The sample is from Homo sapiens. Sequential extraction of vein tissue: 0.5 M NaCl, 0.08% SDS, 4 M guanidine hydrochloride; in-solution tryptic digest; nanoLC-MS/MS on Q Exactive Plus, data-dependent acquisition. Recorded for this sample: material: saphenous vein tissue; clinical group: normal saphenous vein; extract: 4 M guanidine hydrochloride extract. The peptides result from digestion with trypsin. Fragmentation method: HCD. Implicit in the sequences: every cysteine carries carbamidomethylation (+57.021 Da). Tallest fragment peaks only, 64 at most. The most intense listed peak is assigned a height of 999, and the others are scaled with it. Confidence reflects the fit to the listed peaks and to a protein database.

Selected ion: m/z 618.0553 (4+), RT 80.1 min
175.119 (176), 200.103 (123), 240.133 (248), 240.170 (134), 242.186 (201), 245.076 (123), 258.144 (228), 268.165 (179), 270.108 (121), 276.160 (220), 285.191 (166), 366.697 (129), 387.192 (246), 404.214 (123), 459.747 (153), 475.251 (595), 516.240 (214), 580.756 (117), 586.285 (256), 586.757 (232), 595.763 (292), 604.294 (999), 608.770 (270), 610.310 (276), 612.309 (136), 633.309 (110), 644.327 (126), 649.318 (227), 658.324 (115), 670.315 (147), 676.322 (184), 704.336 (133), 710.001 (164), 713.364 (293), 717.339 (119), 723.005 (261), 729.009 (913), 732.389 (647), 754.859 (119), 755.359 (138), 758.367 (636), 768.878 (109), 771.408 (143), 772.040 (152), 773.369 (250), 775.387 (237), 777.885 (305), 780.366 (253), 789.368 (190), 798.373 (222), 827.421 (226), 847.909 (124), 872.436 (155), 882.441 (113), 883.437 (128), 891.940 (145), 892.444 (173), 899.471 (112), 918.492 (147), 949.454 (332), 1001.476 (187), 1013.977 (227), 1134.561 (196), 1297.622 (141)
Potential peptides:
1. [Carbamyl]-LKGTEDEVEKYSESVKEAQEK 99%
Monoisotopic mass: 2468.1918 Da
Backbone bonds with an ion: 15 of 20
From protein: Tropomyosin beta chain (TPM2, P07951)
Position in protein: 50-70
Taxon: Homo sapiens
Measured neutral mass: 2468.192 Da
Residues the ladder does not order: L1-K2, S12-E13, S14-V15, Q19-K21
Assigned peaks: 604.29 -> y5 | 729.01 -> y19^3 | 732.39 -> y6 | 475.25 -> y4 | 949.45 -> y16^2 | 777.89 -> y13^2 | 713.36 -> y12^2 | 586.29 -> y5-H2O | 387.19 -> y3-NH3 | 258.14 -> y2-H2O | 649.32 -> y11^2 | 1013.98 -> y17^2 | 827.42 -> y14^2 | 1134.56 -> y10 | 676.32 -> y17^3 | 268.17 -> b2-NH3 | 892.44 -> y15^2 13C | 285.19 -> b2 | 710.00 -> y18^3 | 459.75 -> y8^2 | 918.49 -> y8 | 891.94 -> y15^2 | 1297.62 -> y11 | 366.70 -> y6^2 | 245.08 -> internal-ED | 200.10 -> internal-AQ | 404.21 -> y3 | 633.31 -> y16^3 | 768.88 -> y13-H2O^2